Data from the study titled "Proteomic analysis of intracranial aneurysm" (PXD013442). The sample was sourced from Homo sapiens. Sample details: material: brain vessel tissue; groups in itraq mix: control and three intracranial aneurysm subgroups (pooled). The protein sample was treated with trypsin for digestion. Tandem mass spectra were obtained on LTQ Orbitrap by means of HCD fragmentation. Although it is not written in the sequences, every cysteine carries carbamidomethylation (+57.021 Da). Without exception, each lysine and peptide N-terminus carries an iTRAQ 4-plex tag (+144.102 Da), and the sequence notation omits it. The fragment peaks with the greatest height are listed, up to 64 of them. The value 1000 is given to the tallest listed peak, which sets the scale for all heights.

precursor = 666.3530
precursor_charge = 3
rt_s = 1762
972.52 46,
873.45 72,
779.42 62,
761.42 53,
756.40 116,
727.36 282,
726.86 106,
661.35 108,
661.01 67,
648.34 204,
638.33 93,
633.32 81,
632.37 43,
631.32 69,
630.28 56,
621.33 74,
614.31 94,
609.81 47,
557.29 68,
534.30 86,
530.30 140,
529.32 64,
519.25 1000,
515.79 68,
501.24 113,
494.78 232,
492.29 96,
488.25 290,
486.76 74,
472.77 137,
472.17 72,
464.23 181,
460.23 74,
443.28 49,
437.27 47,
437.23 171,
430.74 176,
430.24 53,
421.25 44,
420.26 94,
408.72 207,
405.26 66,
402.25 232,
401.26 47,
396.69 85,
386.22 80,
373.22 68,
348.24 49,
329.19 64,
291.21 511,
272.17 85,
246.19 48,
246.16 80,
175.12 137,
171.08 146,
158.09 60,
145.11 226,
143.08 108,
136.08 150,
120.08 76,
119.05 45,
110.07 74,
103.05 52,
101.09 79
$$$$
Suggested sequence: LRTEGDGVYTLNNEK
Reliability: near certain, 99%
Mods: only the fixed ones; Molecular formula: C80[13C]6H141N23[15N]2O29; Theoretical neutral mass: 1996.0469 Da; Mass error: -4.9 ppm; Bonds covered: 8 of 14; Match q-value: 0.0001; Protein: Haptoglobin (HP, P00738); Measured neutral mass: 1996.037 Da; Stretches of unproven order: L1-D6, Y9-T10
Annotation: immonium Y = 136.08, intact tag = 145.11, y(1) = 291.21, y(2)-H2O = 402.25, b(6)++ = 408.72, y(2) = 420.26, b(7)++ = 437.23, b(8)++ = 486.76, y(3) = 534.30, b(10)-H2O++ = 609.81, y(4)-NH3 = 631.32, y(4) = 648.34, y(5) = 761.42, b(7) = 873.45, b(8) = 972.52